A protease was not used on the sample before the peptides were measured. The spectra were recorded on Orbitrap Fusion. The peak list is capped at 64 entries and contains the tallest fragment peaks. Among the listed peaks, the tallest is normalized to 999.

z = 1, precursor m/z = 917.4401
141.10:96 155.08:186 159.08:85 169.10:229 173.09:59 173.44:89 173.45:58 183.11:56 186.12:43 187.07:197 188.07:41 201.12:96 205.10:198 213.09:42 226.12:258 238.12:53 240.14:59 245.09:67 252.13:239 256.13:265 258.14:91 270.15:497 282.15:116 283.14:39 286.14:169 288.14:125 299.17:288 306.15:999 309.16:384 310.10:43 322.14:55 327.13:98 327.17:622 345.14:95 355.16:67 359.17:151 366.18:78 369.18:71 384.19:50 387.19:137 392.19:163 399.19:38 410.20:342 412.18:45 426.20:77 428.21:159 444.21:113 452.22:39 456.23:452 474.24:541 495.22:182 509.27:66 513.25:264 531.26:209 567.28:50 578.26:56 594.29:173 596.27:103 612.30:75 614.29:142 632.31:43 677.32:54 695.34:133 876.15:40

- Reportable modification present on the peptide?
  No, none to report.

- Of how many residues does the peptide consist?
  Residue count: 9.

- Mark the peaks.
  y2	306.15
int(TGPA)	327.17
y4	474.24
int(PAT)	270.15
y4-18	456.23
int(TGP)	256.13
y5-18	513.25
int(GPA)	226.12
int(PAT-18)	252.13
int(PA)	169.10
y5	531.26
y1	205.10
b2	187.07
int(GP)	155.08
b7-18	594.29
b3	286.14
y3-18	359.17
y6-18	614.29
b4	387.19
b8-18	695.34
y2-18	288.14
b5	444.21
int(VT)	201.12
int(PA-28)	141.10
a3	258.14
a2	159.08
b5-18	426.20
b7	612.30
b4-18	369.18
int(AT)	173.09
int(VT-18)	183.11
int(TGP-18)	238.12
y6	632.31

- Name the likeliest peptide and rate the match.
  1. GEVTGPATW (confidence 0.99)